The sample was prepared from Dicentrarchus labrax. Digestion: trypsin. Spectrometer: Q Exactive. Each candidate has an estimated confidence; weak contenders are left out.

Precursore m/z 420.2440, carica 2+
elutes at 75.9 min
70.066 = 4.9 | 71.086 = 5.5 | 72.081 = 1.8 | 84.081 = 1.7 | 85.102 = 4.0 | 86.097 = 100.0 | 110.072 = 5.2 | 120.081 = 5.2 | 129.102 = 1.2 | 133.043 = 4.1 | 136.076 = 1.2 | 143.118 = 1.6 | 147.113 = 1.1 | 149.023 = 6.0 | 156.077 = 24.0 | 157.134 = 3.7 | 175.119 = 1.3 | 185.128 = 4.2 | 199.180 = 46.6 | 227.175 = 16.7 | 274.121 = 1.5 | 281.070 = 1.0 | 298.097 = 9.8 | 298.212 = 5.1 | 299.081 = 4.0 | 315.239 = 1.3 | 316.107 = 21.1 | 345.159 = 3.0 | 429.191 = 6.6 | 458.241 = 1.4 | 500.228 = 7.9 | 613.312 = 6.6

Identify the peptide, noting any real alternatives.
LLLAIC[Carbamidomethyl]H
Conf.: secure, 99%

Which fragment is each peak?
86.097 L/I immonium; 199.180 a2; 156.077 y1; 316.107 y2; 227.175 b2; 298.097 y2-H2O; 500.228 y4; 429.191 y3; 613.312 y5; 110.072 H immonium; 298.212 internal-LLA; 185.128 internal-LA; 133.043 C(cam) immonium; 157.134 internal-LA-CO; 345.159 internal-AIC[Carbamidomethyl]; 274.121 internal-IC[Carbamidomethyl]; 458.241 internal-LAIC[Carbamidomethyl]